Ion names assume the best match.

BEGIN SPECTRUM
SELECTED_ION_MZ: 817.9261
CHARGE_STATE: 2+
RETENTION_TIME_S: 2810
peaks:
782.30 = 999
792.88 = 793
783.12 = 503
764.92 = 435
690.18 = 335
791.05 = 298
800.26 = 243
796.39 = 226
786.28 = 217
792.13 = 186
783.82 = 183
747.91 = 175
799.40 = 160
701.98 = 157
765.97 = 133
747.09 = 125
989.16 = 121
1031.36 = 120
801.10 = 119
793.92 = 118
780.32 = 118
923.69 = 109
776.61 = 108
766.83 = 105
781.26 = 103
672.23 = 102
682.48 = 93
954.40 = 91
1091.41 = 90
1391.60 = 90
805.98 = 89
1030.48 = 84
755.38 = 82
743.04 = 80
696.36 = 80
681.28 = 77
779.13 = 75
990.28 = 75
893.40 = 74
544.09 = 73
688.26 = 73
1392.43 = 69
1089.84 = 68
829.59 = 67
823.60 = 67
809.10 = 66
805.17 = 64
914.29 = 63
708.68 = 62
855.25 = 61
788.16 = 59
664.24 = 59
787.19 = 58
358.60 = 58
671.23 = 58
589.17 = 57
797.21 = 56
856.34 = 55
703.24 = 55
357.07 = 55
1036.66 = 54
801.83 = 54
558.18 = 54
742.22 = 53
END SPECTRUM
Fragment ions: 544.09 (y4) | 664.24 (y5-NH3) | 672.23 (y11 2+) | 681.28 (y5) | 742.22 (b6) | 780.32 (y6) | 809.10 (precursor-H2O 2+) | 855.25 (b7) | 893.40 (y7) | 954.40 (b8) | 1030.48 (y8) | 1091.41 (b9) | 1391.60 (b11) | 1392.43 (b11 M+1)
Candidate: (cam)-YAAELHLVHWNPK (0.25)

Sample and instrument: Recorded for this sample: material: liver. The protein sample was treated with trypsin for digestion. The experiment used CID for fragmentation. Fragment tolerance: 0.5 m/z.